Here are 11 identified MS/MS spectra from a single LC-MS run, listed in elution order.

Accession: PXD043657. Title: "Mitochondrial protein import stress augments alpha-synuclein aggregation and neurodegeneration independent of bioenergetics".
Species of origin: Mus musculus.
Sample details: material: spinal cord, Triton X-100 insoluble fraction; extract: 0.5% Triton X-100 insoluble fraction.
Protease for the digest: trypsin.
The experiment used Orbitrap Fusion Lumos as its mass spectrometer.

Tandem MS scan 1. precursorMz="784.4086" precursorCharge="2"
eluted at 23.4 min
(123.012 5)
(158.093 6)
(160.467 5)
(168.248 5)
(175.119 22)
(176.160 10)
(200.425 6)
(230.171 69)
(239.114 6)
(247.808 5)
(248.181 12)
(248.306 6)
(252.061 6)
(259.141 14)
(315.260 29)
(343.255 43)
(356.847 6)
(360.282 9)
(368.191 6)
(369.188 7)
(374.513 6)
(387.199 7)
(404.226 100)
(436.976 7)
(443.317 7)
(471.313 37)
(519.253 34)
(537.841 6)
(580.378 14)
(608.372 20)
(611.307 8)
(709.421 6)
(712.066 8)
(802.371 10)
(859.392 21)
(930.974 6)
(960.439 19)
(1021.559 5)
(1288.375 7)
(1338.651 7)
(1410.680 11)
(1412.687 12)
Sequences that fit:
1. (tmt)-LQHTGPADDGATR, 0.99
PTMs: a TMT 6/10/11-plex tag on the N-terminus | Precursor mass error: +4.7 ppm | Species: Mus musculus
Assignments: 158.093 = y1-NH3 | 175.119 = y1 | 230.171 = cleaved tag | 239.114 = internal-HT | 259.141 = y2-NH3 | 315.260 = a1 | 343.255 = b1 | 387.199 = y4-NH3 | 404.226 = y4 | 443.317 = a2 | 471.313 = b2 | 519.253 = y5 | 580.378 = a3 | 608.372 = b3 | 611.307 = b10++ | 709.421 = b4 | 802.371 = y8 | 859.392 = y9 | 960.439 = y10

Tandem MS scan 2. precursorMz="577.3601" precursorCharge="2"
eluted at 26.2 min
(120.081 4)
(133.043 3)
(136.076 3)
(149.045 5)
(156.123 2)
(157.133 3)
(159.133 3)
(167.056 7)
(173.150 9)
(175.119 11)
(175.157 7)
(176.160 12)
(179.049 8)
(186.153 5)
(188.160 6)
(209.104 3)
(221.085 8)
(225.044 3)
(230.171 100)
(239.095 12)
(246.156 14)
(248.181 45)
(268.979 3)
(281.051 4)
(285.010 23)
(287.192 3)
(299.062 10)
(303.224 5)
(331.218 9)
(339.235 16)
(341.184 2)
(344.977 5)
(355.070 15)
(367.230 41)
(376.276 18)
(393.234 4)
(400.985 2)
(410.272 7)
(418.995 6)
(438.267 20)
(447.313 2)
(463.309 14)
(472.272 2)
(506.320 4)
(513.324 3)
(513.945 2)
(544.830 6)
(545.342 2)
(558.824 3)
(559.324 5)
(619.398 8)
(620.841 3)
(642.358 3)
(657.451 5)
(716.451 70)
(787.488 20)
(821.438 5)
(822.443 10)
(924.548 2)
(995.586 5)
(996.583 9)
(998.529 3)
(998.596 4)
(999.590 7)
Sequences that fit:
1. (tmt)-HAPGVSK(tmt), 0.95
PTMs: a TMT 6/10/11-plex tag on the N-terminus and a TMT 6/10/11-plex tag on K7 | Precursor mass error: +3.1 ppm | Species: Mus musculus
Assignments: 230.171 = cleaved tag | 339.235 = a1 | 341.184 = internal-PGVS | 367.230 = b1 | 376.276 = y1 | 410.272 = a2 | 438.267 = b2 | 463.309 = y2 | 619.398 = y4 | 716.451 = y5 | 787.488 = y6

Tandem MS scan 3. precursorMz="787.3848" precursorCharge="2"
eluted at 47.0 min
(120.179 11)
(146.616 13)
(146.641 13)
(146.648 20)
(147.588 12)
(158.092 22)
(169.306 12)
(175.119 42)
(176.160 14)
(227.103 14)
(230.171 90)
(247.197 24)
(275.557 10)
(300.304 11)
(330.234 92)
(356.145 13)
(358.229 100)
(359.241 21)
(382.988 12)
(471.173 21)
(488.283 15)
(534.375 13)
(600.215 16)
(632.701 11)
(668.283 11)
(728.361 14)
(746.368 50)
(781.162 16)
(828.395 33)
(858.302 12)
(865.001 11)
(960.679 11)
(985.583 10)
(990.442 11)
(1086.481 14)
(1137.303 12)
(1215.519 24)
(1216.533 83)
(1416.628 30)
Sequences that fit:
1. (tmt)-QPEEDEEELAR, 0.99
PTMs: a TMT 6/10/11-plex tag on the N-terminus | Precursor mass error: +5.1 ppm | Species: Mus musculus
Assignments: 158.092 = y1-NH3 | 175.119 = y1 | 227.103 = internal-PE | 230.171 = cleaved tag | 330.234 = a1 | 356.145 = internal-PEE | 358.229 = b1 | 359.241 = y3 | 471.173 = internal-PEED | 488.283 = y4 | 600.215 = internal-PEEDE | 728.361 = y6-H2O | 746.368 = y6 | 828.395 = b5 | 990.442 = y8 | 1086.481 = b7 | 1215.519 = b8 | 1216.533 = y10

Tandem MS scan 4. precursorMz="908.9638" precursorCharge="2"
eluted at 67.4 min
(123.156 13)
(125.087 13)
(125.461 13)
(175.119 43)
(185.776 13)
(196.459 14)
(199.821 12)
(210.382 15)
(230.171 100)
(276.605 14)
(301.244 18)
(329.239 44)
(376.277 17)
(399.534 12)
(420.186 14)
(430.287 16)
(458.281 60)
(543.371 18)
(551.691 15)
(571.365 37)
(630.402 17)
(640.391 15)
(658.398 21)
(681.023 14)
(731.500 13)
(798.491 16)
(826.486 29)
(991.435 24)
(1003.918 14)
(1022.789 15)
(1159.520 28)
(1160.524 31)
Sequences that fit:
1. (tmt)-VELSPAPSGEEETSR, 0.90
PTMs: a TMT 6/10/11-plex tag on the N-terminus | Precursor mass error: +4.2 ppm | Species: Mus musculus
Assignments: 175.119 = y1 | 230.171 = cleaved tag | 301.244 = a1 | 329.239 = b1 | 430.287 = a2 | 458.281 = b2 | 543.371 = a3 | 571.365 = b3 | 630.402 = a4 | 640.391 = b4-H2O | 658.398 = b4 | 798.491 = a6 | 826.486 = b6 | 991.435 = y9 | 1159.520 = y11 | 1160.524 = y11 isotope

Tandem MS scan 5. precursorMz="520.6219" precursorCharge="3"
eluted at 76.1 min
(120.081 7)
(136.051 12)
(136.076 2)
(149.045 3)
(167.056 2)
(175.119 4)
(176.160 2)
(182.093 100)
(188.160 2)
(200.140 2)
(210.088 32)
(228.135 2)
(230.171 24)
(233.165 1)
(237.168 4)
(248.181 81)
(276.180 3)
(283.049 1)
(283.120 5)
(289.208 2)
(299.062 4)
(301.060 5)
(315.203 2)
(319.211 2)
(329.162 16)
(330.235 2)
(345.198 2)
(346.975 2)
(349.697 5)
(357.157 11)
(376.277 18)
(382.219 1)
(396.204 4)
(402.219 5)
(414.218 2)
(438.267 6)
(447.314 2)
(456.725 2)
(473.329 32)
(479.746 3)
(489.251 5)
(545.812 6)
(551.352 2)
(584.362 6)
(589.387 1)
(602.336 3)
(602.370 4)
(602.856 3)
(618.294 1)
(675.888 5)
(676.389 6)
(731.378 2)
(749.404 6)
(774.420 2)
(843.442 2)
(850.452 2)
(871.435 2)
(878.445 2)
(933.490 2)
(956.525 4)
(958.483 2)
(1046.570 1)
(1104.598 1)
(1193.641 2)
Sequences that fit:
1. (tmt)-SREPDGSEPK(tmt), 0.95
PTMs: a TMT 6/10/11-plex tag on the N-terminus and a TMT 6/10/11-plex tag on K10 | Precursor mass error: +5.2 ppm | Species: Mus musculus
Assignments: 230.171 = cleaved tag | 237.168 = y2++ | 289.208 = a1 | 376.277 = y1 | 473.329 = y2 | 479.746 = b7++ | 584.362 = y3-H2O | 602.336 = b3 | 602.370 = y3 | 843.442 = y6-H2O | 871.435 = b6 | 958.483 = b7

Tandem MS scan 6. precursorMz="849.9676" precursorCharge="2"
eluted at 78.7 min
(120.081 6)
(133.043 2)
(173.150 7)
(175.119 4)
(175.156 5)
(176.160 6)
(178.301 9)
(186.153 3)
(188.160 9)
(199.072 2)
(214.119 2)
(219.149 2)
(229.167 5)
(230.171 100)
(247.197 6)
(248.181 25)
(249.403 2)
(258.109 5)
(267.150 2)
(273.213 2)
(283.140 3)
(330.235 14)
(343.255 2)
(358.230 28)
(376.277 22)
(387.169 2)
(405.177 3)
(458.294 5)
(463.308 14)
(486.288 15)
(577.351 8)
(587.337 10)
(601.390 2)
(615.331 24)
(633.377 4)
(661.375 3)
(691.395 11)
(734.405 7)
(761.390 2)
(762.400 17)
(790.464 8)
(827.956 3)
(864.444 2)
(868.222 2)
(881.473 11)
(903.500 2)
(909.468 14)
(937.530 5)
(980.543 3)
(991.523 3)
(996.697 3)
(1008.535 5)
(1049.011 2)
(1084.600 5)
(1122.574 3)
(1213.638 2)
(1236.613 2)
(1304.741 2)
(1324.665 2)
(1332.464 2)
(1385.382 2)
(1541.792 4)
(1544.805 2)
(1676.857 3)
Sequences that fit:
1. (tmt)-QQEFFVNNSK(tmt), 0.99
PTMs: a TMT 6/10/11-plex tag on the N-terminus and a TMT 6/10/11-plex tag on K10 | Precursor mass error: +3.8 ppm | Species: Mus musculus
Assignments: 120.081 = imm F | 214.119 = internal-VN | 230.171 = cleaved tag | 258.109 = internal-QE | 330.235 = a1 | 358.230 = b1 | 376.277 = y1 | 387.169 = internal-QEF-H2O | 405.177 = internal-QEF | 458.294 = a2 | 463.308 = y2 | 486.288 = b2 | 577.351 = y3 | 587.337 = a3 | 615.331 = b3 | 691.395 = y4 | 734.405 = a4 | 762.400 = b4 | 790.464 = y5 | 881.473 = a5 | 909.468 = b5 | 937.530 = y6 | 980.543 = a6 | 1008.535 = b6 | 1084.600 = y7 | 1122.574 = b7 | 1213.638 = y8 | 1236.613 = b8 | 1324.665 = y9-NH3

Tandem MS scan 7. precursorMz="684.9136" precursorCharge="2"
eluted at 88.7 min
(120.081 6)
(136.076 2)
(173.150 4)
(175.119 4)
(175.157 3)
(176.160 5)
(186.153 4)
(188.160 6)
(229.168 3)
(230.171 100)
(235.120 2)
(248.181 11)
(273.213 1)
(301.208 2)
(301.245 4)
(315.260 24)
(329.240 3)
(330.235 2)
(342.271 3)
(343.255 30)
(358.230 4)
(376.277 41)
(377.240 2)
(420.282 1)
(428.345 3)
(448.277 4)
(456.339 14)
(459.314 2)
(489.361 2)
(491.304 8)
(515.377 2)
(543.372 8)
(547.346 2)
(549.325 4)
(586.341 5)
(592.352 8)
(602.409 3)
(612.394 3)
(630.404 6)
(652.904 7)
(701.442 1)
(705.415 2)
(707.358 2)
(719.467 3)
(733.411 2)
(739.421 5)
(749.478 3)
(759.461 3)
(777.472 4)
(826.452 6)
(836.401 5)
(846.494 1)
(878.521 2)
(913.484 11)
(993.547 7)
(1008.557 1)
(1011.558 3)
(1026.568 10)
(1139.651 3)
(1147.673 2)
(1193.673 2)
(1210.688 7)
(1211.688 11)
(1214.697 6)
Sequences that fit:
1. (tmt)-ILSSFTDK(tmt), 0.99
PTMs: a TMT 6/10/11-plex tag on the N-terminus and a TMT 6/10/11-plex tag on K8 | Precursor mass error: +4.4 ppm | Species: Mus musculus
Assignments: 120.081 = imm F | 230.171 = cleaved tag | 315.260 = a1 | 343.255 = b1 | 376.277 = y1 | 428.345 = a2 | 456.339 = b2 | 491.304 = y2 | 515.377 = a3 | 543.372 = b3 | 592.352 = y3 | 602.409 = a4 | 612.394 = b4-H2O | 630.404 = b4 | 739.421 = y4 | 749.478 = a5 | 759.461 = b5-H2O | 777.472 = b5 | 826.452 = y5 | 878.521 = b6 | 913.484 = y6 | 993.547 = b7 | 1008.557 = y7-H2O | 1026.568 = y7

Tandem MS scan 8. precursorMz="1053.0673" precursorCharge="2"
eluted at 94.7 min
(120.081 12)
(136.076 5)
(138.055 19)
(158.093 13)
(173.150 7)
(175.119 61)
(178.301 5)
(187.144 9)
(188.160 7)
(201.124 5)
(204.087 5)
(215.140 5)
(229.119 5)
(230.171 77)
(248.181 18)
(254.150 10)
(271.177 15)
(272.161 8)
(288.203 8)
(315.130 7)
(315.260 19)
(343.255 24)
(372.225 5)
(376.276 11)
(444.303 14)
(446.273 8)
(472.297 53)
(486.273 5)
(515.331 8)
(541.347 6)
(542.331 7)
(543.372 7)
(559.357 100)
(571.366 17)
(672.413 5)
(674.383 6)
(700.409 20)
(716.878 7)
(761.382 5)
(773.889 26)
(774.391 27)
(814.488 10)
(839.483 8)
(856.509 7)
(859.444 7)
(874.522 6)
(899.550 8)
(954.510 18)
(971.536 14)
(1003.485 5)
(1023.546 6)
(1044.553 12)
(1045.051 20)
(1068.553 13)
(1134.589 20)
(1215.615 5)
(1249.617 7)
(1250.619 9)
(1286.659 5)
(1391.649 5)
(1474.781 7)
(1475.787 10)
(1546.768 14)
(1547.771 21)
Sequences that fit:
1. (tmt)-LEVERDNFAQDLGTLR, 0.99
PTMs: a TMT 6/10/11-plex tag on the N-terminus | Precursor mass error: +4.0 ppm | Species: Mus musculus
Assignments: 120.081 = imm F | 158.093 = y1-NH3 | 175.119 = y1 | 187.144 = internal-TL-CO | 201.124 = internal-EV-CO | 215.140 = internal-TL | 229.119 = internal-EV | 230.171 = cleaved tag | 254.150 = internal-LGT-H2O | 271.177 = y2-NH3 | 272.161 = internal-LGT | 288.203 = y2 | 315.130 = internal-AQD | 315.260 = a1 | 343.255 = b1 | 372.225 = y3-NH3 | 444.303 = a2 | 446.273 = y4 | 472.297 = b2 | 541.347 = y5-H2O | 542.331 = y5-NH3 | 543.372 = a3 | 559.357 = y5 | 571.366 = b3 | 672.413 = a4 | 674.383 = y6 | 700.409 = b4 | 773.889 = b11++ | 774.391 = b11++ isotope | 839.483 = b5-NH3 | 856.509 = b5 | 954.510 = b6-NH3 | 971.536 = b6 | 1044.553 = p-NH3++ | 1045.051 = p-NH3++ isotope | 1068.553 = b7-NH3 | 1134.589 = y10 | 1215.615 = b8-NH3 | 1249.617 = y11 | 1250.619 = y11 isotope | 1286.659 = b9-NH3 | 1546.768 = b11 | 1547.771 = b11 isotope

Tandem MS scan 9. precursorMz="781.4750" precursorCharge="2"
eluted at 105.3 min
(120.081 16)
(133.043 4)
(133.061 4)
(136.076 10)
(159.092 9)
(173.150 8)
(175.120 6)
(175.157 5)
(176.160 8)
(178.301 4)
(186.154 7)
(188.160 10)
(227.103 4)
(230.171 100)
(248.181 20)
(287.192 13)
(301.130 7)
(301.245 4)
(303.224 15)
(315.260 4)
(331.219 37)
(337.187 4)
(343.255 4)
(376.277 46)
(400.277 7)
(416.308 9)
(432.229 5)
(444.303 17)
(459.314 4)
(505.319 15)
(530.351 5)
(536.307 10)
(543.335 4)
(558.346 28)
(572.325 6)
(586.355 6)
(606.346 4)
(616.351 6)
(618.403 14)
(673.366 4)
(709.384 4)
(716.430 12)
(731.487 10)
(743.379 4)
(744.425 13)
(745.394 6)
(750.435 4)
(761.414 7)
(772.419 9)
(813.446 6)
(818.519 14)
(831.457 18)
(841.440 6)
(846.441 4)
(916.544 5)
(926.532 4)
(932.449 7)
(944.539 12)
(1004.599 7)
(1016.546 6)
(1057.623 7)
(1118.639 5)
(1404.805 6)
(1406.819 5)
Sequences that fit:
1. (tmt)-TINWSLLEK(tmt), 0.99
PTMs: a TMT 6/10/11-plex tag on the N-terminus and a TMT 6/10/11-plex tag on K9 | Precursor mass error: +4.7 ppm | Species: Mus musculus
Assignments: 159.092 = imm W | 230.171 = cleaved tag | 301.130 = internal-NW | 303.224 = a1 | 331.219 = b1 | 376.277 = y1 | 416.308 = a2 | 444.303 = b2 | 505.319 = y2 | 530.351 = a3 | 558.346 = b3 | 618.403 = y3 | 716.430 = a4 | 731.487 = y4 | 744.425 = b4 | 813.446 = b5-H2O | 818.519 = y5 | 831.457 = b5 | 916.544 = a6 | 926.532 = b6-H2O | 944.539 = b6 | 1004.599 = y6 | 1057.623 = b7 | 1118.639 = y7

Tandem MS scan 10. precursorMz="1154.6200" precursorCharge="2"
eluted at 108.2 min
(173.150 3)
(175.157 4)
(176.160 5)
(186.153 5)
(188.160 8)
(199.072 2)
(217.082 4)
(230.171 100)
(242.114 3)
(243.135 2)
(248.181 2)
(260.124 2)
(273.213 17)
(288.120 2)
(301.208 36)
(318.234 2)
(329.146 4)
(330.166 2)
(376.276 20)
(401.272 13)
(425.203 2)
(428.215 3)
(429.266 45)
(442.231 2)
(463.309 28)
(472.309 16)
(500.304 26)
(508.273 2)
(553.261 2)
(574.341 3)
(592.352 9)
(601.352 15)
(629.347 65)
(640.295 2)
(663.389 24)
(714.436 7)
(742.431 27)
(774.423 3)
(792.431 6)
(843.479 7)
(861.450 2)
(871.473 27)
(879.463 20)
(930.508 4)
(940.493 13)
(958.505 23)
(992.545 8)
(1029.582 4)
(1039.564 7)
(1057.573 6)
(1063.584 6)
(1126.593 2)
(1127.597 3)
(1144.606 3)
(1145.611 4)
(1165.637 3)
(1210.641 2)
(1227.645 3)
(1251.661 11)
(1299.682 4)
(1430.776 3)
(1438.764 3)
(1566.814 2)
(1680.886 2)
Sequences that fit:
1. (tmt)-AQAELESVSTALSEAESK(tmt), 0.99
PTMs: a TMT 6/10/11-plex tag on the N-terminus and a TMT 6/10/11-plex tag on K18 | Precursor mass error: +1.9 ppm | Species: Mus musculus
Assignments: 199.072 = internal-ES-H2O | 217.082 = internal-ES | 230.171 = cleaved tag | 242.114 = internal-STA-H2O | 243.135 = internal-EL | 260.124 = internal-STA | 273.213 = a1 | 288.120 = internal-SEA | 301.208 = b1 | 329.146 = internal-QAE | 330.166 = internal-LES | 376.276 = y1 | 401.272 = a2 | 429.266 = b2 | 442.231 = internal-QAEL | 463.309 = y2 | 472.309 = a3 | 500.304 = b3 | 574.341 = y3-H2O | 592.352 = y3 | 601.352 = a4 | 629.347 = b4 | 663.389 = y4 | 714.436 = a5 | 742.431 = b5 | 774.423 = y5-H2O | 792.431 = y5 | 843.479 = a6 | 861.450 = y6-H2O | 871.473 = b6 | 879.463 = y6 | 930.508 = a7 | 940.493 = y16++ | 958.505 = b7 | 992.545 = y7 | 1029.582 = a8 | 1039.564 = b8-H2O | 1057.573 = b8 | 1063.584 = y8 | 1126.593 = b9-H2O | 1127.597 = b9-H2O isotope | 1144.606 = b9 | 1145.611 = p-H2O++ | 1227.645 = b10-H2O | 1251.661 = y10 | 1566.814 = y13

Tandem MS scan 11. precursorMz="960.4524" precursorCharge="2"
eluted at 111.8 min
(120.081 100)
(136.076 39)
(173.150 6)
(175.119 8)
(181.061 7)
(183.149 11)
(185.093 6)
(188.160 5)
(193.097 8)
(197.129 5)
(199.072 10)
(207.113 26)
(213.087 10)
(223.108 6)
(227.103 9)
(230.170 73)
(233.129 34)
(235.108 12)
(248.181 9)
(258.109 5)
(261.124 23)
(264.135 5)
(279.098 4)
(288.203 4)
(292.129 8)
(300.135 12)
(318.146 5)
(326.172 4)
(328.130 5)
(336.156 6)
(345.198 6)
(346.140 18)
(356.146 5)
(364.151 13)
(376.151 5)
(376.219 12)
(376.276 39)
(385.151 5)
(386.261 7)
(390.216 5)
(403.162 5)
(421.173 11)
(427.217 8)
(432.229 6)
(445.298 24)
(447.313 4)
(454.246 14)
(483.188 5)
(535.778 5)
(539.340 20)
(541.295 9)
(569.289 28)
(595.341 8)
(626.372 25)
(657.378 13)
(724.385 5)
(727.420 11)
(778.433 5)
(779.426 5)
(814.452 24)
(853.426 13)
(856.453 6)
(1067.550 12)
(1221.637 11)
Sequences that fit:
1. (ac)-SSFGYDPYFSTSYK(tmt), 0.99
PTMs: acetylation on the N-terminus and a TMT 6/10/11-plex tag on K14 | Precursor mass error: +3.9 ppm | Species: Mus musculus
Assignments: 120.081 = imm F | 136.076 = imm Y | 199.072 = b2-H2O | 230.170 = cleaved tag | 292.129 = internal-SFG | 336.156 = a3 | 346.140 = b3-H2O | 364.151 = b3 | 376.151 = internal-YDP | 376.276 = y1 | 403.162 = b4-H2O | 421.173 = b4 | 483.188 = internal-FGYD | 539.340 = y2 | 626.372 = y3 | 727.420 = y4 | 814.452 = y5 | 1221.637 = y8
Further peaks fit a co-eluting peptide: (tmt)-DSHPLQYLEFSGPIPNPEELNVR, 3+, precursor 960.83. Ions: 175.119 = y1 | 432.229 = b2 | 569.289 = b3 | 779.426 = b5 | 856.453 = y7 | 1067.550 = y9